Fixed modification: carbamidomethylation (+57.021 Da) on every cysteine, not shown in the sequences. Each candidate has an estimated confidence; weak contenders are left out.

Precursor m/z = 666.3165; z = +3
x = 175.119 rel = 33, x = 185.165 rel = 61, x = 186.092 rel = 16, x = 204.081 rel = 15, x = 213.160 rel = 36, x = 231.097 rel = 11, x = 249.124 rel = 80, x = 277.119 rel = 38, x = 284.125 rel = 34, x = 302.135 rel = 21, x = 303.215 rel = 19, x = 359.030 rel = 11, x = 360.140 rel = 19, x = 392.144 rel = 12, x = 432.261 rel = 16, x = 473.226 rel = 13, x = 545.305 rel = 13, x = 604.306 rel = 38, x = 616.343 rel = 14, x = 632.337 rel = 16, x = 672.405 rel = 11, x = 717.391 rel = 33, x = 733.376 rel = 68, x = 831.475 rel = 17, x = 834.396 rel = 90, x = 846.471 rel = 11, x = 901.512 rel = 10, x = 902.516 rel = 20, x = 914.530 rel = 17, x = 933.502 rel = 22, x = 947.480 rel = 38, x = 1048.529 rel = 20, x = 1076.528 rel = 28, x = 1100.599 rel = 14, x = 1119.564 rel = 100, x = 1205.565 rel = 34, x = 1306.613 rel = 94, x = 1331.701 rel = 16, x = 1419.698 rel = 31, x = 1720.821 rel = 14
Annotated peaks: 175.119 [y1], 185.165 [internal-VI-CO], 213.160 [internal-VI], 231.097 [internal-TE], 249.124 [a2], 277.119 [b2], 284.125 [internal-N[Deamidated]SV-H2O], 302.135 [internal-N[Deamidated]SV], 303.215 [y2], 360.140 [internal-TEE], 392.144 [b3], 432.261 [y3], 473.226 [internal-ITEE], 604.306 [y5], 834.396 [y7], 947.480 [y8], 1076.528 [y9], 1205.565 [y10], 1306.613 [y11], 1419.698 [y12], 1720.821 [y15]
Match: FEN[Deamidated]SVITEEITEGDEKR
Match confidence: secure, 99%
Share of listed intensity explained: 63%
Measured neutral mass: 1995.928 Da

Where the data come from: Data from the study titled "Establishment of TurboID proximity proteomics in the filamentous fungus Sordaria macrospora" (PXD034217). Sample species: Sordaria macrospora. The sample: material: mycelium; medium: Sordaria Westergaard's medium with 50 nM biotin and 40 mg/L arginine; time: 4 days growth; treatment: biotin boost 10 µM, 30 min; extract: biotin affinity purification (Strep-Tactin). The digestion used trypsin. The instrument used was Q Exactive HF. Charge deconvolution was applied to those fragments whose charge was readable.